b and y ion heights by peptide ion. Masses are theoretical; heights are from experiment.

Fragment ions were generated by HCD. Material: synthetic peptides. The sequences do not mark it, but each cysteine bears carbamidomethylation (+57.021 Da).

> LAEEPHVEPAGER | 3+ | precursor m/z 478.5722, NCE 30
175.119 6 y1
181.095 1 y3^2
185.128 26 b2
265.140 3 y5^2
314.171 2 b3
339.166 2 b6^2
361.183 2 y3
432.220 2 y4
443.214 3 b4
447.725 19 y8^2
453.222 2 b8^2
496.251 100 y9^2
529.273 27 y5
560.773 7 y10^2
625.294 54 y11^2
658.315 21 y6
660.813 92 y12^2
677.325 1 b6
757.384 16 y7
894.443 3 y8
991.496 5 y9

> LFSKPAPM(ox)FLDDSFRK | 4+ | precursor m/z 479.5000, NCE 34
147.113 10 y1
261.160 14 b2
269.161 19 y4^2
303.214 3 y2
326.674 10 y5^2
371.218 2 b7^2
384.188 5 y6^2
424.541 4 y10^3
440.730 6 y7^2
444.736 2 b8^2
450.282 10 y3
480.571 5 y12^3
514.264 5 y8^2
523.269 3 y13^3
537.314 30 y4
552.280 3 y14^3
587.782 7 y9^2
601.303 4 y15^3
636.308 100 y10^2
644.377 4 b6
652.341 34 y5
671.827 11 y11^2
720.353 38 y12^2
767.368 70 y6
784.401 4 y13^2
827.917 4 y14^2
880.452 26 y7
888.465 2 b8
1027.521 27 y8
1174.556 3 y9
1271.609 7 y10

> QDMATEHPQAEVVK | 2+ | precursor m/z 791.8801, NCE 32
147.113 45 y1
244.093 35 b2
246.181 36 y2
375.133 21 b3
604.817 7 y11^2
619.759 7 b11^2
670.337 23 y12^2
673.388 6 y6
770.441 100 y7
813.320 22 b7
907.500 24 y8
1036.542 14 y9
1137.590 22 y10
1208.627 19 y11
1238.511 20 b11
1337.579 15 b12
1436.647 5 b13